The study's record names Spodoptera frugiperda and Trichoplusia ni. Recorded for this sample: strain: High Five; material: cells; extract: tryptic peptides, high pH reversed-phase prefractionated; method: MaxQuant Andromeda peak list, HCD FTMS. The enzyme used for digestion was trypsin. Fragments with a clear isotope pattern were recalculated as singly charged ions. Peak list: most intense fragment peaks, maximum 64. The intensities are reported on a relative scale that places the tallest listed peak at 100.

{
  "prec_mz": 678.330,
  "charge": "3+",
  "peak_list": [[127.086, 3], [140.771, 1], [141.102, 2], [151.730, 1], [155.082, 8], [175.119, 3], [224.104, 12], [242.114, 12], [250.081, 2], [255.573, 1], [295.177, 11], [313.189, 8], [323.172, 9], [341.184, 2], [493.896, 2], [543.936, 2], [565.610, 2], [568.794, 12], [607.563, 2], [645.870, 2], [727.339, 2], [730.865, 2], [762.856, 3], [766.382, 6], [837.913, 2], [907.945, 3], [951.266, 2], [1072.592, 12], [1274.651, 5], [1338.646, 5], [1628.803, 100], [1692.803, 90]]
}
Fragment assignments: 175.119 = y1 +R | 568.794 = y9++ | 1338.646 = y11 +SD | 727.339 = y12++ +D | 762.856 = y13++ +A | 1692.803 = y15 +PA | 155.082 = b2 +GP | 242.114 = b3 +S | 341.184 = b4 +V | 1072.592 = y9-CH4SO | 1274.651 = y11-CH4SO | 730.865 = y13-CH4SO++ | 1628.803 = y15-CH4SO | 224.104 = b3-H2O | 323.172 = b4-H2O | 127.086 = a2 | 313.189 = a4
Interpretation: GPSVPAADSDLRPGEYVM[+15.9949]R - 0.90
Mods: oxidation on M18
Bond coverage: 8 of 18
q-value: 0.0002
Protein: Protein furry isoform X1 (LOC113504291, A0A7E5WQ86)
Location: 107-125
Residues the ladder does not order: G1-P2, P5-A6, S9-D10, L11-M18